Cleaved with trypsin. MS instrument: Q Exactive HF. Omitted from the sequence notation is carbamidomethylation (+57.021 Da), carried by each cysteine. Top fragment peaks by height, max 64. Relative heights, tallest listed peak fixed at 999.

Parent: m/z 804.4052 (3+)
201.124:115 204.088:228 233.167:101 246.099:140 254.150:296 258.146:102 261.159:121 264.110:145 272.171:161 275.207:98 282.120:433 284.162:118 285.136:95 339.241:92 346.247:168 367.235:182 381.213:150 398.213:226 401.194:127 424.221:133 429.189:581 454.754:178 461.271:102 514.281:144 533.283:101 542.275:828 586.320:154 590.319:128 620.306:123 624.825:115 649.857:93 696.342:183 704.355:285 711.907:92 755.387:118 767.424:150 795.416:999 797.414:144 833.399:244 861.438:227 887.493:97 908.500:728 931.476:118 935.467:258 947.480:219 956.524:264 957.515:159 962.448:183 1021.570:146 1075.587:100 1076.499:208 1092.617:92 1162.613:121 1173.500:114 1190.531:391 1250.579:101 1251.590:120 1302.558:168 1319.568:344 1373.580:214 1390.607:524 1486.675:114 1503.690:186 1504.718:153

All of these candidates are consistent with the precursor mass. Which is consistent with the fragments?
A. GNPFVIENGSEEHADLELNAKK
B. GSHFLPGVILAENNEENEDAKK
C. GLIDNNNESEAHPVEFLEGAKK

Candidate B: GSHFLPGVILAENNEENEDAKK. Matched b and y ions by option: 2 for A, 23 for B and 2 for C.

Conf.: almost certain
Peak assignments:
233.167: int FL-CO
254.150: int PGV
261.159: int FL
264.110: b3-H2O+
275.207: y2+
282.120: b3+
285.136: int HF
346.247: y3+
367.235: int LPGV
398.213: b8++
401.194: a4+
429.189: b4+
454.754: b9++
461.271: y4+
514.281: a5+
542.275: b5+
590.319: y5+
696.342: b7+
704.355: y6+
767.424: a8+
795.416: b8+
833.399: y7+
908.500: b9+
935.467: y17++
962.448: y8+
1021.570: b10+
1076.499: y9+
1092.617: b11+
1173.500: y10-NH3+
1190.531: y10+
1302.558: y11-NH3+
1319.568: y11+
1373.580: y12-NH3+
1390.607: y12+
1486.675: y13-NH3+
1503.690: y13+